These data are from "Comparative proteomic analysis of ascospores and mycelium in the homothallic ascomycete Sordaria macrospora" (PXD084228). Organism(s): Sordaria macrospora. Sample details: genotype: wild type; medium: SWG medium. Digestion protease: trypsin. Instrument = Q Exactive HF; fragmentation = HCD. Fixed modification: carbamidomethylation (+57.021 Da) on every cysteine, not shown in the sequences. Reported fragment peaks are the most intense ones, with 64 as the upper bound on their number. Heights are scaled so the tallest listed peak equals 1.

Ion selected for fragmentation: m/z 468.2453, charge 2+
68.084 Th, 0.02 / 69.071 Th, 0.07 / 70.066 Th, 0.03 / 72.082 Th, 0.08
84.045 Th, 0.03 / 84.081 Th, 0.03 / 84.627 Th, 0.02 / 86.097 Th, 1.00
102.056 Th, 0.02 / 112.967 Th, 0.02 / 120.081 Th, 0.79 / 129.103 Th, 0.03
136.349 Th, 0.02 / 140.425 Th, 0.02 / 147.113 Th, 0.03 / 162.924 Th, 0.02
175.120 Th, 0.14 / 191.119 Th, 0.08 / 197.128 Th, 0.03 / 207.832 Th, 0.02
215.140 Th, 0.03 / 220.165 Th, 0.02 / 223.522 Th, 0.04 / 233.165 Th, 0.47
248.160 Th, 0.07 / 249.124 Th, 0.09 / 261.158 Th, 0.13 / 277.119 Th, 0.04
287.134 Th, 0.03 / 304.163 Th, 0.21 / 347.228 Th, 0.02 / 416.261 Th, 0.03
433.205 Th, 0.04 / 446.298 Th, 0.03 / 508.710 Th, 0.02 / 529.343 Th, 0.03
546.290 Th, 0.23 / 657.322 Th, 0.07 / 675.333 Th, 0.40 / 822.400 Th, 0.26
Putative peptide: IFEIEER
Assignment confidence: near certain
Mods: none; Molecular formula: C42H66N10O14; Error: +0.1 ppm; Explained intensity: 83%; Protein match: Phosphoglycerate mutase family protein (SMACR_08675, A0A8S8ZLF3); Organism: Sordaria macrospora
Assignments: 86.097 immonium L/I, 120.081 immonium F, 233.165 a2, 675.333 y5, 822.400 y6, 546.290 y4, 304.163 y2, 175.120 y1, 261.158 b2, 249.124 FE-CO internal, 657.322 y5-H2O, 433.205 y3, 277.119 FE internal, 287.134 y2-NH3, 84.045 immonium E-H2O, 102.056 immonium E